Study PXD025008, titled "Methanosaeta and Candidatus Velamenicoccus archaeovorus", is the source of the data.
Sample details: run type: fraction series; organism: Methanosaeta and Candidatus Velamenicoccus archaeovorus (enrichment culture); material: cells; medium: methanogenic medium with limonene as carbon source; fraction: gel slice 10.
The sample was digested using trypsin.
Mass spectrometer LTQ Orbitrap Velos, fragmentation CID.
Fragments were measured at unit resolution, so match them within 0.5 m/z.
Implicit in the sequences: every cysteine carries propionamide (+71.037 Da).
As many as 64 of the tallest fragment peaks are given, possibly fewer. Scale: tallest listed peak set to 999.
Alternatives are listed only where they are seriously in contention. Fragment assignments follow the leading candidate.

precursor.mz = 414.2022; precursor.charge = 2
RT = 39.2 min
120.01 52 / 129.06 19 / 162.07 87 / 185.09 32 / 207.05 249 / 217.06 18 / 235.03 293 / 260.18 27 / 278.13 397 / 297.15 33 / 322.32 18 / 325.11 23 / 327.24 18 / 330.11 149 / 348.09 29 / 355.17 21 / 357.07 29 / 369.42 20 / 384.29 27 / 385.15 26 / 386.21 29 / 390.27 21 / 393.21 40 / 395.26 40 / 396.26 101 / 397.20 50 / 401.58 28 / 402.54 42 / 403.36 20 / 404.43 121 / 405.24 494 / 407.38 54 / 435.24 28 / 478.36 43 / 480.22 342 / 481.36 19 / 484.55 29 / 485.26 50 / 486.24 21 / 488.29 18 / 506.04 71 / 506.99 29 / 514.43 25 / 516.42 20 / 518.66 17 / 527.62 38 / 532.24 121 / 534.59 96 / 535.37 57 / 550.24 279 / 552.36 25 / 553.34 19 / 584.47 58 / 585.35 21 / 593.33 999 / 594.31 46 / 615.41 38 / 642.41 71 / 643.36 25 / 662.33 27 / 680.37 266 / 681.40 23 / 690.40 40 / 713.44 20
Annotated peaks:
y2: 278.13
y3: 393.21
y4: 480.22
y5: 593.33
y6: 680.37
b2: 235.03
b3: 348.09
b4: 435.24
b5: 550.24
y2-H2O: 260.18
y6-H2O: 662.33
b2-H2O: 217.06
b3-H2O: 330.11
b5-H2O: 532.24
a2: 207.05
precursor-H2O++: 405.24
y4 13C: 481.36
y5 13C: 594.31
Top hit: FSISDMK - near certain, 99%
PTMs: none | Precursor error: +0.4 ppm | Backbone bonds with an ion: 5 of 6 | Neutral mass: 826.390 Da | Residues the ladder does not order: M6-K7